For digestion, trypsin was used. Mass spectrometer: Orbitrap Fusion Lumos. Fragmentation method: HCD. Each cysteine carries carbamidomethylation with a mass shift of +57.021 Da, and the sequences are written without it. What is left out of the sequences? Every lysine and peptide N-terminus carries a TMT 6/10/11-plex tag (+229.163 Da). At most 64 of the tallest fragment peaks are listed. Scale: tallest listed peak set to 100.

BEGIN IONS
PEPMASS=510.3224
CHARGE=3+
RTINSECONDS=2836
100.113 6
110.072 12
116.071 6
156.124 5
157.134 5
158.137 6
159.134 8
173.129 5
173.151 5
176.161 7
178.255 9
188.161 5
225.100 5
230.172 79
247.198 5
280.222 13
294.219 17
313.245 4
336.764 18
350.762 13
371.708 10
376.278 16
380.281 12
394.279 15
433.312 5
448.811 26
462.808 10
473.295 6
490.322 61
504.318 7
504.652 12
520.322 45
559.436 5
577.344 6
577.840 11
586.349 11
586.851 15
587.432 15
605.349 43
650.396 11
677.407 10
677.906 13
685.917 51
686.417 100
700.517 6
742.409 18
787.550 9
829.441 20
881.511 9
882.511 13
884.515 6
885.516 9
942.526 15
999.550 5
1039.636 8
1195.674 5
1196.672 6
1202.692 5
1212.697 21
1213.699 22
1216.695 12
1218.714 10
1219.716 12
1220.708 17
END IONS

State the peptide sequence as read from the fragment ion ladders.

For the precursor at m/z 510.3224 in charge state 3+, the neutral mass is 1527.945 Da.

Here is the y series, read from the C-terminus and starting from water plus a proton (19.018):
y1 376.278: +357.260 = K(+229.16)
y2 490.322: +114.044 = N
y3 605.349: +115.027 = D
y4 742.409: +137.060 = H
y5 829.441: +87.032 = S
y6 942.526: +113.085 = L/I
Whole peptide (MH+) minus the last y ion: 586.43 = K(+229.16) with the terminal +229.16

b series read N-terminus first; origin at a proton (1.007):
b1 587.432: +586.425 = K(+229.16) with the terminal +229.16
b2 700.517: +113.085 = L/I
b3 787.550: +87.033 = S
b5 1039.636: +252.086 = a gap that could be D + H
The whole peptide (MH+ - H2O) lies 471.31 above the last b ion, matching a gap that could be K(+229.16) + N

The sequence assigned to this spectrum is KLSHDNK, and its computed mass is 1527.934 Da. The steps do not tell L from I, so the letters chosen there are not shown by the ladders.

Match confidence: 0.99
Marked peaks: 376.278: y1 +K; 490.322: y2 +N; 605.349: y3 +D; 742.409: y4 +H; 371.708: y4(2+); 829.441: y5 +S; 942.526: y6 +L; 587.432: b1 +K; 294.219: b1(2+); 700.517: b2 +L; 350.762: b2(2+); 787.550: b3 +S; 394.279: b3(2+); 462.808: b4(2+) +H; 1039.636: b5 +D; 520.322: b5(2+); 577.344: b6(2+) +N; 473.295: y2-NH3; 559.436: a1; 504.318: parent-H2O(3+); 110.072: imm(H); 230.172: tag ion; 504.652: parent-H2O(3+) isotope